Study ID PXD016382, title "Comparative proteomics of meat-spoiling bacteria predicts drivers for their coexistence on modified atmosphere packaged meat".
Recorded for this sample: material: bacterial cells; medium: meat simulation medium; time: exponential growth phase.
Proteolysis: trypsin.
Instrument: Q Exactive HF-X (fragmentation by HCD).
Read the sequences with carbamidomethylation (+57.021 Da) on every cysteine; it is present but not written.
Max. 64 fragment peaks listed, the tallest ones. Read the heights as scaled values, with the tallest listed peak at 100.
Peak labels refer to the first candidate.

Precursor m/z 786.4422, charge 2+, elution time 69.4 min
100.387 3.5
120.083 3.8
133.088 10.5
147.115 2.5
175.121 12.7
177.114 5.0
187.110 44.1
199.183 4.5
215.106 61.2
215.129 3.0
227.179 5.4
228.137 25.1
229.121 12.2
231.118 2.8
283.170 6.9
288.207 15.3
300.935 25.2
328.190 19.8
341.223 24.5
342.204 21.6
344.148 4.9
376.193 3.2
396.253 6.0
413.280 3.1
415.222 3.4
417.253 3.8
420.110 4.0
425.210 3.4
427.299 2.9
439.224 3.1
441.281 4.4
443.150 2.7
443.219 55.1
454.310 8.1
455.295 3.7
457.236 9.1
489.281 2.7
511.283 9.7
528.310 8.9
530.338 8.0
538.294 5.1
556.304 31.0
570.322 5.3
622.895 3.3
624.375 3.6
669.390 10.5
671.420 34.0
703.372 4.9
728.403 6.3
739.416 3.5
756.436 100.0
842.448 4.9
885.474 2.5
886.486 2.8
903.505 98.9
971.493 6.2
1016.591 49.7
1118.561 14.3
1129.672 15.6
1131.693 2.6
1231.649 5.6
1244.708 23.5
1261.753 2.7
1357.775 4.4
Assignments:
- y1 +R, 175.121
- y2 +I, 288.207
- y3 +E, 417.253
- y4 +L, 530.338
- y6 +PE, 756.436
- y7 +F, 903.505
- y8 +L, 1016.591
- y9 +L, 1129.672
- y10 +D, 1244.708
- b2 +DV, 215.106
- b3 +L, 328.190
- b4 +D, 443.219
- b5 +L, 556.304
- b6 +L, 669.390
- y7-NH3, 886.486
- b4-H2O, 425.210
- b5-H2O, 538.294
- a2, 187.110
- a4, 415.222
- a5, 528.310
- int. LL-CO, 199.183
- int. LL, 227.179
- int. LD, 229.121
- int. LDL, 342.204
- int. LDLL, 455.295
- int. DLLF, 489.281
- immonium F, 120.083
Call: DVLDLLFPELEIR 90%
Formula: C73H118N16O22
Monoisotopic mass: 1570.8607 Da
Precursor mass error: +5.8 ppm
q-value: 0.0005
Source protein: Glutathione biosynthesis bifunctional protein GshAB (gshAB, A0AAW8R9R6)
Species: Carnobacterium divergens
Order not fixed by the main ion series: D1-V2, P8-E9